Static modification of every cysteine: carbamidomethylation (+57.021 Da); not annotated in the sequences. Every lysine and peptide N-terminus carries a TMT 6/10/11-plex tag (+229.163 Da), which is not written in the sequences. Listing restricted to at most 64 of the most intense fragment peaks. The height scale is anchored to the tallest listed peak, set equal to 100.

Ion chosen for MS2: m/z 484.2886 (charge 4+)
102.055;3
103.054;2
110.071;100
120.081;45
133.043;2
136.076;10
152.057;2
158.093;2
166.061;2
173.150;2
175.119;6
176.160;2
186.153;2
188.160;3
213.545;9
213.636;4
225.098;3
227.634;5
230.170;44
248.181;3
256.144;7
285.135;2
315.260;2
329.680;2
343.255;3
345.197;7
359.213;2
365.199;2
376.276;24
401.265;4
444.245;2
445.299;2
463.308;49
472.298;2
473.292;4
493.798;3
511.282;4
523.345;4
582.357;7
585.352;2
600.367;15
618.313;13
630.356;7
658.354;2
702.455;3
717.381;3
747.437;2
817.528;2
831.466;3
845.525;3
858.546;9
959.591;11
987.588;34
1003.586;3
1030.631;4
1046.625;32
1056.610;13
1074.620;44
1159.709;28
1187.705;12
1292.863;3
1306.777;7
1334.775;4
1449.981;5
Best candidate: DVKGESLFHSK (confidence 99%)
Modified residues: only the fixed ones
Error: +0.6 ppm
Backbone bonds with an ion: 9 of 10
Protein match: Epithelial cell adhesion molecule (EPCAM, P16422)
Location: 219-229
Order taken from the database: V2-K3
Matched peaks: y1 (376.276), y2 (463.308), y3 (600.367), y4 (747.437), b1 (345.197), b3 2+ (401.265), b4 (858.546), b5 (987.588), b6 (1074.620), b7 (1187.705), b8 (1334.775), y2-H2O (445.299), y3-H2O (582.357), b6-H2O (1056.610), b7-H2O 2+ (585.352), a5 (959.591), a6 (1046.625), a7 (1159.709), a8 (1306.777), internal HS (225.098), internal FH (285.135), immonium E (102.055), immonium H (110.071), immonium F (120.081), tag ion (230.170)

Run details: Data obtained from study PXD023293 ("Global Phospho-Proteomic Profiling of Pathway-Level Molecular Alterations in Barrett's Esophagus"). Sample source (organism): Homo sapiens. The protein sample was treated with trypsin for digestion. Instrument | Q Exactive HF-X. Charge deconvolution was applied to those fragments whose charge was readable.